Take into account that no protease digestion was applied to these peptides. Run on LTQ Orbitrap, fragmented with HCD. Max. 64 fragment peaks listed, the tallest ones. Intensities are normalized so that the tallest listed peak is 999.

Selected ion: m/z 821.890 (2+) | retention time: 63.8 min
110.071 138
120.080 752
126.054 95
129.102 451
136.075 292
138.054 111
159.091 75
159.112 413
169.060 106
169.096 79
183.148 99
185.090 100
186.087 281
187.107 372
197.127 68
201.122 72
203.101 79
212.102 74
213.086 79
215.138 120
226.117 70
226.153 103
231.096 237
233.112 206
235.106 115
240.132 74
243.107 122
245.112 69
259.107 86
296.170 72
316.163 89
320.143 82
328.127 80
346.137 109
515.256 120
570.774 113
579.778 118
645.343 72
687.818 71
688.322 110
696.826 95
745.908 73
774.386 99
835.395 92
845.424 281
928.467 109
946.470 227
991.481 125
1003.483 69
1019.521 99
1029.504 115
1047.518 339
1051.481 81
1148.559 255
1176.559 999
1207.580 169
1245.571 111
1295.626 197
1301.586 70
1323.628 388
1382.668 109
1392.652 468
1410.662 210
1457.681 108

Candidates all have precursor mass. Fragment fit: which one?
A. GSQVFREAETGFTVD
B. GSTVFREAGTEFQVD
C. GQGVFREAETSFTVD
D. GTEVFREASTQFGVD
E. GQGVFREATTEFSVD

(E)

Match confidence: 99%
Assigned peaks: 233.112 y2, 320.143 y3, 1301.586 y11, 1457.681 y13, 186.087 b2, 243.107 b3, 645.343 b6, 774.386 b7, 845.424 b8, 946.470 b9, 1047.518 b10, 1176.559 b11, 1323.628 b12, 1410.662 b13, 169.060 b2-NH3, 928.467 b9-H2O, 1029.504 b10-H2O, 515.256 b10-H2O++, 579.778 b11-H2O++, 1392.652 b13-H2O, 696.826 b13-H2O++, 1019.521 a10, 1148.559 a11, 1295.626 a12, 1382.668 a13, 159.112 internal SV-CO, 169.096 internal SV-H2O, 185.090 internal TT-H2O, 187.107 internal SV, 203.101 internal TT, 213.086 internal TE-H2O, 231.096 internal TE, 235.106 internal FS, 120.080 immonium F